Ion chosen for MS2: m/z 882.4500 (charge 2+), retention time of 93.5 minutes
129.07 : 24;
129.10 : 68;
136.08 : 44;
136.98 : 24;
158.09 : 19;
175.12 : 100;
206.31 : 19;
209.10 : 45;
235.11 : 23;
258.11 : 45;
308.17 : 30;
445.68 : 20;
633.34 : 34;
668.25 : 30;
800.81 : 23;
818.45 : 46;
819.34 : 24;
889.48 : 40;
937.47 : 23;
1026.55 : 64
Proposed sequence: AGEFYAVHAGKPFVDR 90%
Formula: C82H118N22O22
Mass error: +3.6 ppm
Share of listed intensity explained: 66%
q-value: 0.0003
From protein: Nucleoside diphosphate kinase (CHLRE_12g558700v5, A8JGW5)
Residues: 133-148
Species: Chlamydomonas reinhardtii
Observed mass: 1762.885 Da
Peptide ends: one end was not made by the enzyme
Stretches of unproven order: A1-G2, F4-V7, G10-K11, P12-D15
Annotated peaks:
175.12,y1+
633.34,y5+
818.45,y7+
889.48,y8+
1026.55,y9+
129.07,b2+
258.11,b3+
158.09,y1-NH3+
209.10,internal HA
308.17,internal AVH
136.08,imm(Y)

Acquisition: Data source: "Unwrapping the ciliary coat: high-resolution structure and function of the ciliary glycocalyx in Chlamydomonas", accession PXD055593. Sample: Chlamydomonas reinhardtii. Sample conditions: strain: M32; genotype: wild type; material: isolated cilia. Digestion: trypsin. Mass spectrometer: Q Exactive HF. Fragmentation method: HCD.